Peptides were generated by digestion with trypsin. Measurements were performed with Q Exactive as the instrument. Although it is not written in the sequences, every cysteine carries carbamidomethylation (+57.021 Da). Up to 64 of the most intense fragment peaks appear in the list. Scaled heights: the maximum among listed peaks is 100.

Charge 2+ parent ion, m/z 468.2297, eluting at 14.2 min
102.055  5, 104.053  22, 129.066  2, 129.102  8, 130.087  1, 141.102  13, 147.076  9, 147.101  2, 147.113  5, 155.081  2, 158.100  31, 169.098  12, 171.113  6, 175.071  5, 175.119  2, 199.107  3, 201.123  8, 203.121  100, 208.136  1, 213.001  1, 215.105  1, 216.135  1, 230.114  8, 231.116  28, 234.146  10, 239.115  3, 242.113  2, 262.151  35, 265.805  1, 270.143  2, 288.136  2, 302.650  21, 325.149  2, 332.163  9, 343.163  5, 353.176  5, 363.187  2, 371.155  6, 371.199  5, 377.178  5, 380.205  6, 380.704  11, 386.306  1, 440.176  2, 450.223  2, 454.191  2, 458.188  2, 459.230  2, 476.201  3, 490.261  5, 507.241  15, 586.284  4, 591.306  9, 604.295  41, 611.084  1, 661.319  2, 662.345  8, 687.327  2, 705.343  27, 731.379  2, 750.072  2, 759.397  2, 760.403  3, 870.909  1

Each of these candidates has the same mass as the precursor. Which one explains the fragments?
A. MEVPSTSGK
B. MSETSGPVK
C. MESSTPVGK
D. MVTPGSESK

Select D (MVTPGSESK).

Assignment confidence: very strong, 99%
Matched peaks: 102.055 (E immonium), 104.053 (M immonium), 129.102 (y1-H2O), 130.087 (y1-NH3), 147.113 (y1), 155.081 (internal-PG), 171.113 (internal-TP-CO), 199.107 (internal-TP), 201.123 (internal-VT), 203.121 (a2), 216.135 (y2-H2O), 231.116 (b2), 234.146 (y2), 242.113 (internal-PGS), 302.650 (y6^2), 332.163 (b3), 343.163 (internal-TPGS), 353.176 (y7^2), 363.187 (y3), 371.155 (internal-PGSE), 450.223 (y4), 458.188 (internal-PGSES), 459.230 (precursor-H2O^2), 507.241 (y5), 586.284 (y6-H2O), 604.295 (y6), 687.327 (y7-H2O), 705.343 (y7)